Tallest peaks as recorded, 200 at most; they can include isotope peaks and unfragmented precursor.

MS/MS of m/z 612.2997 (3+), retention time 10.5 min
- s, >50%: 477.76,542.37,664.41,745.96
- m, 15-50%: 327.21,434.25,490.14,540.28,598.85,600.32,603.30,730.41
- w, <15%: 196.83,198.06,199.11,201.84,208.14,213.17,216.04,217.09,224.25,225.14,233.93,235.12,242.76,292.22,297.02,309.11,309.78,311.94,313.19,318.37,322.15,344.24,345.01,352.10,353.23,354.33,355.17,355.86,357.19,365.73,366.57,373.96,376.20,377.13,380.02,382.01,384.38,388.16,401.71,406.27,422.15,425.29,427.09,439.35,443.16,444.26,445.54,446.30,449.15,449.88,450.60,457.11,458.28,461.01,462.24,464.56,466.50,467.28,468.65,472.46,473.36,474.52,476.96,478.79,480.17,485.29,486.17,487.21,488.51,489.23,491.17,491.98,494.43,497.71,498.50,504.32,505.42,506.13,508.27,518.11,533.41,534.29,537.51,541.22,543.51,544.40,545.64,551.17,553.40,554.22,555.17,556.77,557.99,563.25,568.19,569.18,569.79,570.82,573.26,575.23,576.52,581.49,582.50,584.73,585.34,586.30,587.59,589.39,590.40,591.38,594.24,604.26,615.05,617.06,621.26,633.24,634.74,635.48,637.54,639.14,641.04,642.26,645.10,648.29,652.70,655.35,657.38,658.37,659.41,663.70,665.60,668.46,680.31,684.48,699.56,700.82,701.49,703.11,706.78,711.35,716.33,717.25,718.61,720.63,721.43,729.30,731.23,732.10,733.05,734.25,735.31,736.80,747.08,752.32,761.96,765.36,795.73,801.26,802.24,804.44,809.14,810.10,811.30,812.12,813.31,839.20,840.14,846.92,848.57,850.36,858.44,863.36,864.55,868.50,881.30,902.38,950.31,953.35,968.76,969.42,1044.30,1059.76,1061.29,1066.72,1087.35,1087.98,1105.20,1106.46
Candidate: ESQYLMESHPEQK(tmt) (prob. 99%)
Modified residues: a TMT 6/10/11-plex tag on K13
Calculated mass: 1833.8770 Da
Bond coverage: 11 of 12
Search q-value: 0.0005
From protein: Spectrin beta chain, erythrocytic (Sptb, P15508)
Location: 1009-1021
Taxon: Mus musculus
Precursor neutral mass: 1833.877 Da
Ion assignments: 376.20 y1, 504.32 y2, 633.24 y3, 730.41 y4, 365.73 y4^2, 434.25 y5^2, 477.76 y6^2, 542.37 y7^2, 664.41 y9^2, 745.96 y10^2, 810.10 y11^2, 540.28 y11^3, 508.27 b4, 621.26 b5, 752.32 b6, 533.41 y7-H2O^2, 598.85 y8-H2O^2, 327.21 b3-H2O, 490.14 b4-H2O, 603.30 b5-H2O, 734.25 b6-H2O, 863.36 b7-H2O, 950.31 b8-H2O, 1087.35 b9-H2O, 505.42 y2+i, 731.23 y4+i, 864.55 b7-H2O+i

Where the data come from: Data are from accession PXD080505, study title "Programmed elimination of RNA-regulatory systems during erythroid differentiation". Species in the dataset: Homo sapiens and Mus musculus. Recorded for this sample: material: sorted blood reticulocytes; method: TMT multiplexed, SPS-MS3 with FAIMS; fraction: BPRP fraction 04. Peptides were generated by digestion with trypsin. MS2 fragmentation method: CID. Low-resolution MS/MS; allow 0.5 m/z on fragment masses.